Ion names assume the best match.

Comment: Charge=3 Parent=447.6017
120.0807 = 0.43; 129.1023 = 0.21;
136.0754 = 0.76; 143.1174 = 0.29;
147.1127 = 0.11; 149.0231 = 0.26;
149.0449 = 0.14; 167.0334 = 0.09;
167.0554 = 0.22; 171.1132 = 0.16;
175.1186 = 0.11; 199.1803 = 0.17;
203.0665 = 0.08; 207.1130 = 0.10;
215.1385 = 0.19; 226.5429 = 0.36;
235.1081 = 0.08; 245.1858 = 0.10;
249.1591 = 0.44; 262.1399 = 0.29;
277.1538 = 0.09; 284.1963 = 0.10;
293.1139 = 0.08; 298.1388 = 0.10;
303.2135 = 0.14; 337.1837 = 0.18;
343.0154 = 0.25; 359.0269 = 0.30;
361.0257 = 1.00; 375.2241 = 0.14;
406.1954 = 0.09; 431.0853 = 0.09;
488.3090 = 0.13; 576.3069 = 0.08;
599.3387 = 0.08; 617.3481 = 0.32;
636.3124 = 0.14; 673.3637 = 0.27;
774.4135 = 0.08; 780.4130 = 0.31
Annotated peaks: y1 = 175.12, y2 = 303.21, y5 = 576.31, y6 = 673.36, y6++ = 337.18, y7 = 774.41, b2 = 171.11, b3 = 284.20, a2 = 143.12
Suggested sequence: GLIIGLTPGTDKR (99%)
Calculated monoisotopic mass: 1339.7823 Da | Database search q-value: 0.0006 | Observed mass: 1339.783 Da

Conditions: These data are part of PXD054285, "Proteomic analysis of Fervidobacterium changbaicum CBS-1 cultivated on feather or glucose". Taxon: Fervidobacterium changbaicum. Conditions of this sample: strain: CBS-1; genome: CP026721. Digest: trypsin. Measured on Orbitrap Exploris 480.